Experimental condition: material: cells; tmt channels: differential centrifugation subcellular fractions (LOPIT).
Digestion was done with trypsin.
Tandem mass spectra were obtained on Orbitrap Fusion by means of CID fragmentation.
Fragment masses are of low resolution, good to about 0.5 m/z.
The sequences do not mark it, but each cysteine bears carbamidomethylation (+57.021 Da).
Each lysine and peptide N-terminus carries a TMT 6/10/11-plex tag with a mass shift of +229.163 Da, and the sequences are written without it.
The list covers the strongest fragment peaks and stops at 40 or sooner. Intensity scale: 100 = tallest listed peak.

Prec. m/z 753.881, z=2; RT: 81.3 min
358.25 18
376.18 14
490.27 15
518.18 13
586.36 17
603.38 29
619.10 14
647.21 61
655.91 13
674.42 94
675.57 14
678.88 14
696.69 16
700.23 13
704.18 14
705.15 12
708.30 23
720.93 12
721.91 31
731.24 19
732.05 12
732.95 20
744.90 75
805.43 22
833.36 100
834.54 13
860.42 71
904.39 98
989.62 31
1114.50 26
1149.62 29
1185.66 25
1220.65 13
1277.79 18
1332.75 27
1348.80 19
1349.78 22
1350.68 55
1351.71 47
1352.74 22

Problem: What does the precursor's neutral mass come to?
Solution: That works out to 1505.747 Da: (m/z − 1.00728) × 2.

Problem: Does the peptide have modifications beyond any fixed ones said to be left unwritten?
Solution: No reportable modification.

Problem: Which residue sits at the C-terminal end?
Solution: R, that is, arginine.

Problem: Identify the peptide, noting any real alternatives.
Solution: GACEGEAPLAFR (prob. 0.99)

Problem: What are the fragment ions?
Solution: 358.25 b2; 376.18 y3-NH3; 490.27 a3; 518.18 b3; 586.36 y5-NH3; 603.38 y5; 647.21 b4; 674.42 y6; 675.57 y6 M+1; 704.18 b5; 744.90 parent-H2O++; 805.43 a6; 833.36 b6; 834.54 b6 M+1; 860.42 y8; 904.39 b7; 989.62 y9; 1114.50 b9; 1149.62 y10; 1185.66 b10; 1220.65 y11; 1332.75 b11